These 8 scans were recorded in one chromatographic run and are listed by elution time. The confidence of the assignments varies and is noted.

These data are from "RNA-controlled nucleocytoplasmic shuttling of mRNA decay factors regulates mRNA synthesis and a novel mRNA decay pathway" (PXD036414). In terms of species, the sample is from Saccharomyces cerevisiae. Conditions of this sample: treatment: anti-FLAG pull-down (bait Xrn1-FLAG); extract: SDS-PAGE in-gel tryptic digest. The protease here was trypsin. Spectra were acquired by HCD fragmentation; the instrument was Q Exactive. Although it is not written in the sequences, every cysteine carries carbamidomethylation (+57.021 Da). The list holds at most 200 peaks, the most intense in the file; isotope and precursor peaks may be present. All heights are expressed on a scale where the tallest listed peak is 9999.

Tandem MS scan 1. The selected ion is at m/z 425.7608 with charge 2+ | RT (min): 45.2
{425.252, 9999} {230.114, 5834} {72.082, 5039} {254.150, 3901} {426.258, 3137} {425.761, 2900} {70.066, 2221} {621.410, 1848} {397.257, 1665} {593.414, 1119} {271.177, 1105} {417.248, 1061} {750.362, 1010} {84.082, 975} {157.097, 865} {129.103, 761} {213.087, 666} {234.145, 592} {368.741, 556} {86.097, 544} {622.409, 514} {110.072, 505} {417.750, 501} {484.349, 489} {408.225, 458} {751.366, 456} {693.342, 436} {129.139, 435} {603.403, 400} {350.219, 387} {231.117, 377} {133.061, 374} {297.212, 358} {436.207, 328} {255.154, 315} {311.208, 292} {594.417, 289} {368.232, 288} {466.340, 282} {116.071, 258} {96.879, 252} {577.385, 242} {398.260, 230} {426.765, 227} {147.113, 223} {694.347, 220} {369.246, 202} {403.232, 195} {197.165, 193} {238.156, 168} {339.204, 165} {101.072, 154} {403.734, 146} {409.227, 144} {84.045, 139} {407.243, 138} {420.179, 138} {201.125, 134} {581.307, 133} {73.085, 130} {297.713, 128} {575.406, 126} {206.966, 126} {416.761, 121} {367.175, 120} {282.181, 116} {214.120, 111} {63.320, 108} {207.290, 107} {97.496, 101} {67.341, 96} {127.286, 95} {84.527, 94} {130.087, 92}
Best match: no reliable match

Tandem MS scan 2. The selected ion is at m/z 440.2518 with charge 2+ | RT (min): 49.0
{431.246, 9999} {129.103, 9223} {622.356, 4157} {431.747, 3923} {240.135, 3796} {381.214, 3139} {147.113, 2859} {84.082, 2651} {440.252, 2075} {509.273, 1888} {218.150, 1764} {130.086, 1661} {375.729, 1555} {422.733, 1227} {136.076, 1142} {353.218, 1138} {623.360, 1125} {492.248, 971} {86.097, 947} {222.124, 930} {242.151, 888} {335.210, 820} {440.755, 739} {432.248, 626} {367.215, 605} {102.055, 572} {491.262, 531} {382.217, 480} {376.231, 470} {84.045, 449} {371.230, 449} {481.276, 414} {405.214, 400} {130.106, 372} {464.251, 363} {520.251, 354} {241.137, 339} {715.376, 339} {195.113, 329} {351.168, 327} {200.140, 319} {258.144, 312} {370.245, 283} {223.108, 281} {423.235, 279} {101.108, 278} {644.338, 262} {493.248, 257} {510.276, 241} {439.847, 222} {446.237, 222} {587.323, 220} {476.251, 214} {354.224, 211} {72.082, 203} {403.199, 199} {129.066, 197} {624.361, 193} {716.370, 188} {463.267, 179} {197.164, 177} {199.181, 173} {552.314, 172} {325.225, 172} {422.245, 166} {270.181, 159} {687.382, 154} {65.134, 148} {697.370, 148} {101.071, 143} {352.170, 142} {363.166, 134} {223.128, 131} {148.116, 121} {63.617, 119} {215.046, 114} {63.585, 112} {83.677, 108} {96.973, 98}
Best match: EKLQYAK
Estimated confidence: very high, 99%
Peak assignments: 84.05 is Imm-E-H2O; 84.08 is Imm-K-NH3; 86.10 is Imm-L/I; 101.07 is Imm-Q; 101.11 is Imm-K; 102.06 is a1; 129.10 is y1-H2O; 130.09 is y1-NH3; 130.11 is y1-H2O isotope; 136.08 is Imm-Y; 147.11 is y1; 148.12 is y1 isotope; 200.14 is y2-H2O; 218.15 is y2; 240.14 is b2-H2O; 241.14 is b2-H2O isotope; 242.15 is internal-LQ; 258.14 is b2; 353.22 is b3-H2O; 354.22 is b3-H2O isotope; 363.17 is internal-QYA; 367.22 is y6-NH3^2+; 370.25 is internal-KLQ; 371.23 is b3; 375.73 is y6^2+; 376.23 is y6^2+ isotope; 381.21 is y3; 382.22 is y3 isotope; 405.21 is internal-LQY; 431.25 is p-H2O^2+; 431.75 is p-H2O^2+ isotope; 432.25 is p-H2O^2+ 2nd isotope; 440.25 is p^2+; 440.76 is p^2+ isotope; 476.25 is internal-LQYA; 481.28 is b4-H2O; 491.26 is y4-H2O; 492.25 is y4-NH3; 493.25 is y4-NH3 isotope; 509.27 is y4; 510.28 is y4 isotope; 622.36 is y5; 623.36 is y5 isotope; 624.36 is y5 2nd isotope; 644.34 is b5-H2O; 715.38 is b6-H2O

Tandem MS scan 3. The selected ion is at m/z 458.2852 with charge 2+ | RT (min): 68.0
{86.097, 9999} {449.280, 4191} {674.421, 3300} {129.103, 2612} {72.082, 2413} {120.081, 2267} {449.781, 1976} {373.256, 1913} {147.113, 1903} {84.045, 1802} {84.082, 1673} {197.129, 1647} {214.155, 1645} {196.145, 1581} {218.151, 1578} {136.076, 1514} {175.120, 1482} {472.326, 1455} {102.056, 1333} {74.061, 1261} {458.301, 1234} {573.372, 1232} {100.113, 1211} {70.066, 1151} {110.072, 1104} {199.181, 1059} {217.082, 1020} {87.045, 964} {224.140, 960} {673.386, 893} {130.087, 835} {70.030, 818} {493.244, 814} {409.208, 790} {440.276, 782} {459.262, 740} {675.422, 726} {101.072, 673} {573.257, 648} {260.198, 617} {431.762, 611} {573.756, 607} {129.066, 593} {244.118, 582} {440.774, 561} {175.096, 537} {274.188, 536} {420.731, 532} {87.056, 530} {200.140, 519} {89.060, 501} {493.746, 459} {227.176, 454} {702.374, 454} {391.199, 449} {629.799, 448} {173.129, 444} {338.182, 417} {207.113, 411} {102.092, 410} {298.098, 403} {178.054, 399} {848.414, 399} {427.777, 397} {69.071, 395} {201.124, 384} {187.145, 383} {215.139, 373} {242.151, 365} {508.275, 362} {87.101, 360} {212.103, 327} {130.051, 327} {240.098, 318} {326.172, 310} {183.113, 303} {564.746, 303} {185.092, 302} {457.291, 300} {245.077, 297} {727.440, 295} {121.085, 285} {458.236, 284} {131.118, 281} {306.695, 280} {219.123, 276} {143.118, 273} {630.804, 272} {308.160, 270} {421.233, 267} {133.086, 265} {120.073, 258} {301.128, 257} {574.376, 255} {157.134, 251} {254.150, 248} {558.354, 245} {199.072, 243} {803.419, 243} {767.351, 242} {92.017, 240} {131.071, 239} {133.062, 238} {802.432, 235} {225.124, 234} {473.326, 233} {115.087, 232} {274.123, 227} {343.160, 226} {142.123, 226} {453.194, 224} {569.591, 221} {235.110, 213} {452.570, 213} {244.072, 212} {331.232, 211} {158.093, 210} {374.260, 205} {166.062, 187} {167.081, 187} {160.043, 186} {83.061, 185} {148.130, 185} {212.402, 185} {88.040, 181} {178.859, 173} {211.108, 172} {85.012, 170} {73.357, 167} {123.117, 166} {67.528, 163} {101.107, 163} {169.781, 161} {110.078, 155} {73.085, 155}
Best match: QLTTVVVR
Estimated confidence: very high, 99%
Peak assignments: 72.08 is Imm-V; 73.09 is Imm-V isotope; 74.06 is Imm-T; 84.05 is Imm-Q-NH3; 86.10 is Imm-L/I; 87.10 is Imm-L/I isotope; 101.07 is a1; 158.09 is y1-NH3; 175.12 is y1; 214.16 is a2; 224.14 is b2-H2O; 225.12 is b2-NH3; 242.15 is b2; 274.19 is y2; 326.17 is b3-NH3; 373.26 is y3; 374.26 is y3 isotope; 449.28 is p-H2O^2+; 449.78 is p-H2O^2+ isotope; 472.33 is y4; 473.33 is y4 isotope; 573.37 is y5; 574.38 is y5 isotope; 674.42 is y6; 675.42 is y6 isotope

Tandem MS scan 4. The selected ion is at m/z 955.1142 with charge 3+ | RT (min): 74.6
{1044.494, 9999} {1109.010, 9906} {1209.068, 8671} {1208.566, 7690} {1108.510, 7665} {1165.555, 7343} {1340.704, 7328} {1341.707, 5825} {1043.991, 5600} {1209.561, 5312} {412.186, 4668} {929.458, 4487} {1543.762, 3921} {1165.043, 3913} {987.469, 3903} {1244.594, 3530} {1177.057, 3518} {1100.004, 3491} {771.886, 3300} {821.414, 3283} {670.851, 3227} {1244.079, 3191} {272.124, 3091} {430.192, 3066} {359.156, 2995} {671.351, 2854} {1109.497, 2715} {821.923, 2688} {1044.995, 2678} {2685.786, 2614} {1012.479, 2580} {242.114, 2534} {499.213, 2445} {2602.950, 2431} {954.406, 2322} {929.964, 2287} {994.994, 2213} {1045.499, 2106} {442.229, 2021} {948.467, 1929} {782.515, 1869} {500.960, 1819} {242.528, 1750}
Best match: STTSASLENDSEVSDPVVVETM(ox)KHER
Estimated confidence: high, 90%
Peak assignments: 272.12 is b3-H2O; 359.16 is b4-H2O; 430.19 is b5-H2O; 670.85 is y11^2+; 671.35 is y11^2+ isotope; 771.89 is y13^2+; 821.41 is y14^2+; 929.46 is y16^2+; 929.96 is y16^2+ isotope; 1043.99 is y18^2+; 1044.49 is y18^2+ isotope; 1045.00 is y18^2+ 2nd isotope; 1045.50 is y18^2+ 3rd isotope; 1100.00 is y19-NH3^2+; 1108.51 is y19^2+; 1109.01 is y19^2+ isotope; 1165.04 is y20^2+; 1208.57 is y21^2+; 1209.07 is y21^2+ isotope; 1209.56 is y21^2+ 2nd isotope; 1244.08 is y22^2+; 1340.70 is y11; 1341.71 is y11 isotope

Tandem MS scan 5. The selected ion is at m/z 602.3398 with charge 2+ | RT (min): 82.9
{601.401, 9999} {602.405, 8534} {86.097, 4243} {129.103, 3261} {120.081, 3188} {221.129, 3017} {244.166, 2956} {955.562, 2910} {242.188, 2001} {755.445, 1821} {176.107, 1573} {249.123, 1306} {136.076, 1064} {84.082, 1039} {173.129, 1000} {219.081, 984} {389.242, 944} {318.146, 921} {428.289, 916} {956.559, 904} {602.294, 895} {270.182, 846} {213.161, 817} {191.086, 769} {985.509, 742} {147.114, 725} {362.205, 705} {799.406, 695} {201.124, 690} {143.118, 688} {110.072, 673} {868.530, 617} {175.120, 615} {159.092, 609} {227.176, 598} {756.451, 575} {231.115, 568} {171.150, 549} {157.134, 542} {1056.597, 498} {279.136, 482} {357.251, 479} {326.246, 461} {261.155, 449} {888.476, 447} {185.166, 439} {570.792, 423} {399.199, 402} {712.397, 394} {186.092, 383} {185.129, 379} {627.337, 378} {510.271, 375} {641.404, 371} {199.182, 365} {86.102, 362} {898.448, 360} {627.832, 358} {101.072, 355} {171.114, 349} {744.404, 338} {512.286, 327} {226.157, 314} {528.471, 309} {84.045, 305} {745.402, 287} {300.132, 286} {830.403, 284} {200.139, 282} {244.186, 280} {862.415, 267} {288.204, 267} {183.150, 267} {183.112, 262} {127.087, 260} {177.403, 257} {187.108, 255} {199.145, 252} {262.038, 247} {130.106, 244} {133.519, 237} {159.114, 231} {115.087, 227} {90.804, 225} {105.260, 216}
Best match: FTSINNVALPK
Estimated confidence: very high, 99%
Peak assignments: 84.08 is Imm-K-NH3; 86.10 is Imm-L/I; 120.08 is Imm-F; 129.10 is y1-H2O; 130.11 is y1-H2O isotope; 143.12 is internal-VA-CO; 147.11 is y1; 157.13 is internal-AL-CO; 171.11 is internal-VA; 173.13 is internal-SI-CO; 183.11 is internal-SI-H2O; 185.13 is internal-AL; 201.12 is internal-SI; 221.13 is a2; 226.16 is y2-H2O; 231.12 is b2-H2O; 244.17 is y2; 249.12 is b2; 318.15 is b3-H2O; 357.25 is y3; 399.20 is internal-NNVA; 428.29 is y4; 641.40 is y6; 755.45 is y7; 756.45 is y7 isotope; 830.40 is b8-NH3; 868.53 is y8; 955.56 is y9; 956.56 is y9 isotope

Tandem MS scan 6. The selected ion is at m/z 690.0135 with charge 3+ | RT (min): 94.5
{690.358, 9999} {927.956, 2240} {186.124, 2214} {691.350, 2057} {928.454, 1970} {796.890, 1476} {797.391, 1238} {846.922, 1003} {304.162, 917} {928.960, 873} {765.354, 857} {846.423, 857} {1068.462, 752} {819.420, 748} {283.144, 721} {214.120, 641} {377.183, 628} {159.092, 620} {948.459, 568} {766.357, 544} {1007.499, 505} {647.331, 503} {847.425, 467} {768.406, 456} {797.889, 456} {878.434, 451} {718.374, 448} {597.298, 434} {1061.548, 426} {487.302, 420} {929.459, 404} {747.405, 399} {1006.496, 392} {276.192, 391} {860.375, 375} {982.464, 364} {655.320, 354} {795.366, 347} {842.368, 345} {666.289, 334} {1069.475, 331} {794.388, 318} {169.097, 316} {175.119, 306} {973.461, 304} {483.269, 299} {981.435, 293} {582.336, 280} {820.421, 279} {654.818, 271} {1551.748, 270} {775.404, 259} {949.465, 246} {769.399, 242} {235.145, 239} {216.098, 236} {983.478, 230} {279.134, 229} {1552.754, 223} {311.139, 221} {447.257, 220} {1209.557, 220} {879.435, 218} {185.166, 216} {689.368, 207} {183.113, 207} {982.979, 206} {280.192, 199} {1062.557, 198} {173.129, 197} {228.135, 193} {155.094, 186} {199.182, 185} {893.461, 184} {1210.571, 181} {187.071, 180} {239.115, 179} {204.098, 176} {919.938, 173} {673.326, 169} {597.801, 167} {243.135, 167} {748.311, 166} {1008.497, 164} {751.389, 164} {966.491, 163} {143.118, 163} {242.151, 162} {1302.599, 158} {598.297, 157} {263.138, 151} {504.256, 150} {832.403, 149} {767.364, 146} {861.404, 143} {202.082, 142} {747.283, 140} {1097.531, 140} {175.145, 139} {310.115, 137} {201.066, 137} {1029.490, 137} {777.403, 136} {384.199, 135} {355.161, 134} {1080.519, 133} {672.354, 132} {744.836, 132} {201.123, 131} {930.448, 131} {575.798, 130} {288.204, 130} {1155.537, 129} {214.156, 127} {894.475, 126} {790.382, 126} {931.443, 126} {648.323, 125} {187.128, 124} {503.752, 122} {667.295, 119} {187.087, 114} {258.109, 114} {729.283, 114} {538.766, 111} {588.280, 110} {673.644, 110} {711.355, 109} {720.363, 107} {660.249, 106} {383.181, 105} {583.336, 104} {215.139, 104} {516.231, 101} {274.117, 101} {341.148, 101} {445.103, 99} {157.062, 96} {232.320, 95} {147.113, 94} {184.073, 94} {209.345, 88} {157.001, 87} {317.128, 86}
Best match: NVYVGNIDFVGDSLRDER
Estimated confidence: high, 90%
Peak assignments: 175.12 is y1; 186.12 is a2; 187.13 is a2 isotope; 214.12 is b2; 304.16 is y2; 377.18 is b3; 597.30 is y10^2+; 597.80 is y10^2+ isotope; 598.30 is y10^2+ 2nd isotope; 654.82 is y11^2+; 655.32 is y11^2+ isotope; 711.36 is y12^2+; 775.40 is y6; 796.89 is y14^2+; 797.39 is y14^2+ isotope; 797.89 is y14^2+ 2nd isotope; 846.42 is y15^2+; 846.92 is y15^2+ isotope; 847.43 is y15^2+ 2nd isotope; 927.96 is y16^2+; 928.45 is y16^2+ isotope; 928.96 is y16^2+ 2nd isotope; 929.46 is y16^2+ 3rd isotope; 1029.49 is y9-NH3

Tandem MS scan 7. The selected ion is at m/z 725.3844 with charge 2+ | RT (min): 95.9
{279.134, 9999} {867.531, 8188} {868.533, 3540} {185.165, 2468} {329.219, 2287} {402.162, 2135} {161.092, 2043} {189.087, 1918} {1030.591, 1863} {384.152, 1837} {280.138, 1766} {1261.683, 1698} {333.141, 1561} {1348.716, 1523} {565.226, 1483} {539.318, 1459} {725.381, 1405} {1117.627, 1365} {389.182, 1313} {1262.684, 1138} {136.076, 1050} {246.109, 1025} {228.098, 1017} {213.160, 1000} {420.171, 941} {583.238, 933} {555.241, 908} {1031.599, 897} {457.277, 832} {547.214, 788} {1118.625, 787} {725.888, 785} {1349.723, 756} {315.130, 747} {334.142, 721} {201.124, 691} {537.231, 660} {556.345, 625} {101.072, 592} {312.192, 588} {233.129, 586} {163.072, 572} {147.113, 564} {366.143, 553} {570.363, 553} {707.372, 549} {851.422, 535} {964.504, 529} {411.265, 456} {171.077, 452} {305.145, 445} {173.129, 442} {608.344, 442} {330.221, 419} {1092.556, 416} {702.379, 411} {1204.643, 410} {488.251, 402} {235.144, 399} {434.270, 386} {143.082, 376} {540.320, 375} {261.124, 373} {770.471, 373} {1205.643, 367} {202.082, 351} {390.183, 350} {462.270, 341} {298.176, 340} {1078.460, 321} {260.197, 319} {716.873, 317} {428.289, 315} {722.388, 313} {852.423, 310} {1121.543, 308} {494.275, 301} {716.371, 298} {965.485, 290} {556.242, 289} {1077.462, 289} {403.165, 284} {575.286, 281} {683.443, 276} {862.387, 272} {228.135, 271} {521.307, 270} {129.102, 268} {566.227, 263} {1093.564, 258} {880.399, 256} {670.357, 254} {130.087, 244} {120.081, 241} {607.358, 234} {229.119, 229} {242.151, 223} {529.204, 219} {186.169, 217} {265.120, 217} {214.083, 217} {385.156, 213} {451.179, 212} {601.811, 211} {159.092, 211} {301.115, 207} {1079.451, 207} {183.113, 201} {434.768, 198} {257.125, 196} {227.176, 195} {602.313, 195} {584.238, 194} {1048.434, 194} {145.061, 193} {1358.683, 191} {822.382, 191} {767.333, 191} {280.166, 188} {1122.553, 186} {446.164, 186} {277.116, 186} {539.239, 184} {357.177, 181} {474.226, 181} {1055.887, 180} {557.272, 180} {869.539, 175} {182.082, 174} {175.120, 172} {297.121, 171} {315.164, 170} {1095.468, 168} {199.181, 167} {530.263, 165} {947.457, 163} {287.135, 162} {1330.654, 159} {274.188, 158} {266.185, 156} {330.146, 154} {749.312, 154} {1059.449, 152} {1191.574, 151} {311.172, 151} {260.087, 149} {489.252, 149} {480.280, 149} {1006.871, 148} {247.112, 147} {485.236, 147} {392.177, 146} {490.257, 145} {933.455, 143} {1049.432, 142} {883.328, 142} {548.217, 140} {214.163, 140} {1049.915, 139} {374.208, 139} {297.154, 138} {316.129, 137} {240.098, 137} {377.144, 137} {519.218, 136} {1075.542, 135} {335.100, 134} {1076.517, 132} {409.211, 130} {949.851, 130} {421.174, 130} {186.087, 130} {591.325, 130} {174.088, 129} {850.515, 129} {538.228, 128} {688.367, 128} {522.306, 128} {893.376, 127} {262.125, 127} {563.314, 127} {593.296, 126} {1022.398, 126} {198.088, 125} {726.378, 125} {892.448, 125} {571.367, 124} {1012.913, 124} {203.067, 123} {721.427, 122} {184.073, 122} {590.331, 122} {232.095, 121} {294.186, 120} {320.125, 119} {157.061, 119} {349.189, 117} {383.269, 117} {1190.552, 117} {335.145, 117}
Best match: TVKQLIM(ox)ESQEK
Estimated confidence: high, 90%
Peak assignments: 101.07 is Imm-Q; 129.10 is y1-H2O; 130.09 is y1-NH3; 147.11 is y1; 173.13 is a2; 183.11 is b2-H2O; 201.12 is b2; 312.19 is b3-NH3; 329.22 is b3; 330.22 is b3 isotope; 457.28 is b4; 474.23 is y4-NH3; 488.25 is y8-H2O^2+; 570.36 is b5; 571.37 is b5 isotope; 683.44 is b6; 716.37 is p-H2O^2+; 716.87 is p-NH3^2+; 725.38 is p^2+; 725.89 is p^2+ isotope; 749.31 is y6-H2O; 767.33 is y6; 862.39 is y7-H2O; 880.40 is y7; 1121.54 is y9; 1122.55 is y9 isotope; 1348.72 is y11; 1349.72 is y11 isotope

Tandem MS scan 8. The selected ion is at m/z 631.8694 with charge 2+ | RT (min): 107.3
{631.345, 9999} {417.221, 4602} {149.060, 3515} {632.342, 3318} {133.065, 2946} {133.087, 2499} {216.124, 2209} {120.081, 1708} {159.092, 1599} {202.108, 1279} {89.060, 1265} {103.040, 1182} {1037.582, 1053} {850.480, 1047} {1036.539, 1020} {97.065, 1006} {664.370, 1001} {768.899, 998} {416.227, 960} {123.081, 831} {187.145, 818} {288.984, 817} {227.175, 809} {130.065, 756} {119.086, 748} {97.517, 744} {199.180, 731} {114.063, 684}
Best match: ILWSVLTQFR
Estimated confidence: high, 90%
Peak assignments: 120.08 is Imm-F; 159.09 is Imm-W; 199.18 is a2; 227.18 is b2; 417.22 is y7-NH3^2+; 664.37 is y5; 850.48 is y7; 1036.54 is y8